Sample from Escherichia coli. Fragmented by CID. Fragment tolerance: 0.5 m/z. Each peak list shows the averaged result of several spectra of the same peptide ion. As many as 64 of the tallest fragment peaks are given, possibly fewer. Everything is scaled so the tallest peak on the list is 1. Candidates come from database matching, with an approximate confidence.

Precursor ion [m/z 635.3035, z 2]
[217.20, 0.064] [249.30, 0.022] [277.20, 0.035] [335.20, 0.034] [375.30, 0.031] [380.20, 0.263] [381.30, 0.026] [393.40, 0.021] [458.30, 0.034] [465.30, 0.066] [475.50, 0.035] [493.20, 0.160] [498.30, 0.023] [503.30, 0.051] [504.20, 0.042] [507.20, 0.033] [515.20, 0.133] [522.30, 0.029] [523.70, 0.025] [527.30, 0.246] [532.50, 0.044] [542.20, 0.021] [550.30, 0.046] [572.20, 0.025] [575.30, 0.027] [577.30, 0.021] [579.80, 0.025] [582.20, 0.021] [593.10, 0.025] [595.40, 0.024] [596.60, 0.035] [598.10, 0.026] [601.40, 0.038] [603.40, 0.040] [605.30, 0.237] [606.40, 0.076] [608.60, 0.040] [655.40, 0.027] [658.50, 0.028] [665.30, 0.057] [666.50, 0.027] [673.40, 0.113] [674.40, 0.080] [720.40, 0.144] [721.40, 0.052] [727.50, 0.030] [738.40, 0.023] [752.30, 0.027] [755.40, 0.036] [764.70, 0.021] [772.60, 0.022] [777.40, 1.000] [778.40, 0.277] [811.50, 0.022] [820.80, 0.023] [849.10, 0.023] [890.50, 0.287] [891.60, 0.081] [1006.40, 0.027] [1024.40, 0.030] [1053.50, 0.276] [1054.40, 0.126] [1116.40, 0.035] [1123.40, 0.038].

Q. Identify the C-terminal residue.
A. It is lysine (K).

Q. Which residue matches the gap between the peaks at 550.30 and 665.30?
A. Observed difference: 115.00. Matching residue: aspartate (D). Residue mass: 115.03.

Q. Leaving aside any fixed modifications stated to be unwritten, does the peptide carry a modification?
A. No, none.

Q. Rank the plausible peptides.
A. SEYLGDPDFVK
How sure: 99%
Next best: nothing close

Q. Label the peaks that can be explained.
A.
m/z 393.40: y3
m/z 605.30: y5
m/z 720.40: y6
m/z 777.40: y7
m/z 890.50: y8
m/z 1053.50: y9
m/z 527.30: y9^2
m/z 217.20: b2
m/z 380.20: b3
m/z 493.20: b4
m/z 550.30: b5
m/z 665.30: b6
m/z 1024.40: b9
m/z 375.30: y3-H2O
m/z 1006.40: b9-H2O
m/z 465.30: a4
m/z 522.30: a5
m/z 381.30: b3+i
m/z 606.40: y5+i
m/z 721.40: y6+i
m/z 778.40: y7+i
m/z 891.60: y8+i
m/z 1054.40: y9+i

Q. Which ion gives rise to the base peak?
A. Ion: y7. m/z: 777.40. Corresponds to the last 7 residues (GDPDFVK), charge 1+.

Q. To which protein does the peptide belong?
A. Glutathione hydrolase proenzyme (ggt, P18956), residues 338 to 348.

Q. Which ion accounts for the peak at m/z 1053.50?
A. The ion at m/z 1053.50 is y9, corresponding to the last 9 residues (YLGDPDFVK), charge 1+.